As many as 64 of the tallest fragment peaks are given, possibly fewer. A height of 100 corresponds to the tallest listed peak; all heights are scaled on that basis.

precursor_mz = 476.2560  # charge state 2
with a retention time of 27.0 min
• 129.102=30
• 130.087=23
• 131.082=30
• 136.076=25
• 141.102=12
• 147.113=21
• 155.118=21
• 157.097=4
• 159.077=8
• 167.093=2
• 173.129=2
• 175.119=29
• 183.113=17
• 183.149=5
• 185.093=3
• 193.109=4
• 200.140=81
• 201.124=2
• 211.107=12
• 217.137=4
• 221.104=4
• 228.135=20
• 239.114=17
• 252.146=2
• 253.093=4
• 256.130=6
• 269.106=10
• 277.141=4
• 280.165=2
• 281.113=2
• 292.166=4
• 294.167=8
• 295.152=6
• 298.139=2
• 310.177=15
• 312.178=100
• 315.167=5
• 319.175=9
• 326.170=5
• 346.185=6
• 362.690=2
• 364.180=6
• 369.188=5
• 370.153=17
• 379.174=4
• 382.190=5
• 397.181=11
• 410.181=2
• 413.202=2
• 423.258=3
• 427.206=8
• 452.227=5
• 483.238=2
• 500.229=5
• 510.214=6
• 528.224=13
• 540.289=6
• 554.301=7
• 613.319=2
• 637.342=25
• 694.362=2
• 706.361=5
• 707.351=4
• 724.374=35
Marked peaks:
y2 312.18
a2 200.14
y6 724.37
y1 175.12
y5 637.34
b2 228.14
int(IS-H2O) 183.11
b2-NH3 211.11
y5 2+ 319.18
y3 427.21
y2-H2O 294.17
y2-NH3 295.15
y4 540.29
b3 315.17
y6-H2O 706.36
int(PID) 326.17
int(DH) 253.09
y6-NH3 707.35
int(SP-CO) 157.10
int(SP) 185.09
int(IS) 201.12
y6 2+ 362.69
y3-NH3 410.18
int(IS-CO) 173.13
int(SPID) 413.20
b3-NH3 298.14
First choice: NISPIDHR (prob. 99%)
Modifications: none
Formula: C40H66N14O13
Mass error: +4.3 ppm
Share of listed intensity explained: 53%
Protein match: Adenylosuccinate lyase, putative (TDE_1499, Q73MK9)
Precursor neutral mass: 950.497 Da
Order not shown by the fragments: N1-I2
Likely also present: SATHMIYK [z=2] - y1 147.11, b2 159.08, y2 310.18, b4 397.18, y3 423.26, b5 528.22, y4 554.30

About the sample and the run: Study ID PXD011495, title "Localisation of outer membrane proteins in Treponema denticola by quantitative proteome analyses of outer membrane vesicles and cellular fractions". organism=Treponema denticola ATCC 35405. Protein digestion was performed with trypsin. MS instrument: Q Exactive | fragmentation: HCD.